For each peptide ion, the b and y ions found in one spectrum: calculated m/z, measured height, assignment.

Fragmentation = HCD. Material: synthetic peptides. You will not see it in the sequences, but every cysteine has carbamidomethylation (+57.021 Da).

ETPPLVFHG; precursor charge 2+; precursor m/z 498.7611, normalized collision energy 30
(213.098, 799) <y2>; (231.098, 40) <b2>; (328.150, 719) <b3>; (335.190, 190) <y6^2+>; (360.167, 599) <y3>; (425.203, 10) <b4>; (459.235, 220) <y4>; (461.245, 60) <b8^2+>; (538.287, 60) <b5>; (572.319, 110) <y5>
(637.356, 110) <b6>; (669.372, 999) <y6>; (766.425, 100) <y7>; (784.424, 90) <b7>

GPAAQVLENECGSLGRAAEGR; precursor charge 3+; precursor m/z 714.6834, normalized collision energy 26
(155.081, 150) <b2>; (175.119, 20) <y1>; (181.095, 10) <y3^2+>; (226.119, 230) <b3>; (232.140, 80) <y2>; (252.132, 30) <y5^2+>; (297.156, 170) <b4>; (358.694, 20) <y7^2+>; (425.214, 110) <b5>; (487.262, 20) <y10^2+>
(524.283, 120) <b6>; (567.278, 50) <y11^2+>; (631.799, 50) <y12^2+>; (637.367, 40) <b7>; (688.820, 240) <y13^2+>; (753.342, 410) <y14^2+>; (766.409, 20) <b8>; (809.884, 999) <y15^2+>; (859.418, 839) <y16^2+>; (923.447, 569) <y17^2+>
(958.966, 350) <y18^2+>; (994.484, 240) <y19^2+>

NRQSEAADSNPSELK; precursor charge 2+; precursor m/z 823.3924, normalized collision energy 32
(147.113, 250) <y1>; (260.197, 350) <y2>; (271.151, 70) <b2>; (379.183, 20) <b7^2+>; (389.239, 80) <y3>; (399.210, 50) <b3>; (436.696, 60) <b8^2+>; (476.271, 40) <y4>; (480.212, 70) <b9^2+>; (486.242, 40) <b4>
(537.234, 60) <b10^2+>; (573.324, 410) <y5>; (585.760, 20) <b11^2+>; (615.284, 150) <b5>; (629.276, 60) <b12^2+>; (686.322, 120) <b6>; (687.367, 40) <y6>; (693.798, 70) <b13^2+>; (750.340, 20) <b14^2+>; (757.359, 170) <b7>
(774.399, 220) <y7>; (872.386, 589) <b8>; (889.426, 50) <y8>; (959.418, 200) <b9>; (1031.500, 70) <y10>; (1073.461, 999) <b10>; (1247.575, 40) <y12>; (1257.545, 80) <b12>; (1375.634, 20) <y13>; (1386.588, 460) <b13>
(1499.672, 140) <b14>